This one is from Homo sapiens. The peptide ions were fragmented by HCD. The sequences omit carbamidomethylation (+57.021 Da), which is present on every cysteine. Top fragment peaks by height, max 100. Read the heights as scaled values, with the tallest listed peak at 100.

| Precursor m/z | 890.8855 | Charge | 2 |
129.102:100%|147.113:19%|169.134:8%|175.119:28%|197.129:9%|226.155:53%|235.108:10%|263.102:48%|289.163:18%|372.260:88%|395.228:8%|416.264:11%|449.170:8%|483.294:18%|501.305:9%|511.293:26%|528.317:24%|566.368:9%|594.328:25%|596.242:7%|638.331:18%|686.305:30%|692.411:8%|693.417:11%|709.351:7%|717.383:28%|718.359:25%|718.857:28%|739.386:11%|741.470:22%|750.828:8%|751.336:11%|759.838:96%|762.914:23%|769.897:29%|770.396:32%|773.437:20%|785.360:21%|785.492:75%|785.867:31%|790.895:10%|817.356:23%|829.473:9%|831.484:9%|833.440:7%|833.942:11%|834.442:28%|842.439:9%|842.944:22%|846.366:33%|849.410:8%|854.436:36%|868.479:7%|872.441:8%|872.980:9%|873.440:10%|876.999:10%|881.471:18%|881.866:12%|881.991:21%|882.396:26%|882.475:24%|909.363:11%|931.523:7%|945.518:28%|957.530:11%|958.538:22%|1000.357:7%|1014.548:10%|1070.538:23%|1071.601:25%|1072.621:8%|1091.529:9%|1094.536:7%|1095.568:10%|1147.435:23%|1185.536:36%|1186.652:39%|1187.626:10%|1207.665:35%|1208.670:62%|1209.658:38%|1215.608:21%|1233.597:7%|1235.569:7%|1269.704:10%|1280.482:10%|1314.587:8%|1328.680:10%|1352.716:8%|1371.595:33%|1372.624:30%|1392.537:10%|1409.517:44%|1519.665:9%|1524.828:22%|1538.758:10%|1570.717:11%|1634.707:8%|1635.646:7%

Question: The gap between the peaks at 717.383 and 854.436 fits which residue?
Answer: Spacing 137.053 -> histidine (H), residue mass 137.059.

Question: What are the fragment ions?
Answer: y1-H2O+ 129.102; y13++ 759.838; y3+ 372.260; b2+ 263.102; b12+ 1409.517; y10+ 1185.536; y7+ 854.436; y12+ 1371.595; y12++ 686.305; y6+ 717.383; y14++ 817.356; y1+ 147.113; y4-H2O+ 483.294; precursor-H2O++ 881.866; y13-NH3++ 751.336; b11+ 1280.482; a2+ 235.108; y4+ 501.305; internal-DFGE 449.170; y11+ 1314.587; y13-H2O++ 750.828; b5+ 596.242

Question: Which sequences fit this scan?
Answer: FDFGEDSEHSEEPKK [0.99]

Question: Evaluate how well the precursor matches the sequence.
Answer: The m/z should be 890.8867 in theory, so the error is -1.3 ppm.

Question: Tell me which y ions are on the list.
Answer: y1, y3, y4, y6, y7, y10, y11, y12, y13 and y14.

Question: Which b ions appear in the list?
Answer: b2, b5, b11 and b12.